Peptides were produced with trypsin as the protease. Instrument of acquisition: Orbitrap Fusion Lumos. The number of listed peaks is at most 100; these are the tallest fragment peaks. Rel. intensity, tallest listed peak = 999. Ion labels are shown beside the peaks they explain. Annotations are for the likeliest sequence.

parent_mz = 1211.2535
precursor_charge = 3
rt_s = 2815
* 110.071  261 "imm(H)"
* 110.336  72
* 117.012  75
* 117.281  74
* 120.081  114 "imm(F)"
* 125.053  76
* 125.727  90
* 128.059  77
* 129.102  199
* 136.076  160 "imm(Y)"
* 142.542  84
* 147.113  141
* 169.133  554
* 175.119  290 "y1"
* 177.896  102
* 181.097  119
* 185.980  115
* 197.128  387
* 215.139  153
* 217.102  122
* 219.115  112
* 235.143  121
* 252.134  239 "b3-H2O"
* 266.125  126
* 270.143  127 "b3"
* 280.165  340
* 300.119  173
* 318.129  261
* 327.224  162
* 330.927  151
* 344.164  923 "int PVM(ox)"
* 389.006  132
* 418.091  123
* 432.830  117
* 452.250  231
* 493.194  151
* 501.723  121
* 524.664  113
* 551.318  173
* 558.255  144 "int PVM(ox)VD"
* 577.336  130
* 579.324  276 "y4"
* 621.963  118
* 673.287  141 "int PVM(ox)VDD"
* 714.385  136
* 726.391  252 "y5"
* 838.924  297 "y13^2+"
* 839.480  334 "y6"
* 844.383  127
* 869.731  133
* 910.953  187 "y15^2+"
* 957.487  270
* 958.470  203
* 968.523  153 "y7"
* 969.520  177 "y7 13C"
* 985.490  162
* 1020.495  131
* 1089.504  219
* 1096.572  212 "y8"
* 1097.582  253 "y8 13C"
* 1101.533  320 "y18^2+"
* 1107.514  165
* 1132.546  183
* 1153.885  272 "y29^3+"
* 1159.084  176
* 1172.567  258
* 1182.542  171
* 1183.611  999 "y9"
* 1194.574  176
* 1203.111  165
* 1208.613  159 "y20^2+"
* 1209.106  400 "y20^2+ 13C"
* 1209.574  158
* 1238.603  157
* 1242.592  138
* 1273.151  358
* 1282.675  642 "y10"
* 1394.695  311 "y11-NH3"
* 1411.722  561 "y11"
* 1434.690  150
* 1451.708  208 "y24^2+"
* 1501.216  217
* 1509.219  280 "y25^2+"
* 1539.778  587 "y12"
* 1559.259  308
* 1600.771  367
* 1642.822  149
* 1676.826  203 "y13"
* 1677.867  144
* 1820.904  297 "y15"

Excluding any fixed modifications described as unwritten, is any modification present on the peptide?
Yes. What should be reported: oxidation on M5.

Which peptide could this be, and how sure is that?
ATPVM(ox)VDDNEKTLYAFGSHQEVSQELFQLYR - confident
Probable second peptide in the scan: SETISTQDM(ox)QLNTGWYVFGTK, 2+, precursor 1211.56. Ions: 147.11 [y1] | 318.13 [b3] | 452.25 [y4] | 551.32 [y5] | 714.39 [y6] | 957.49 [y8] | 1172.57 [y10]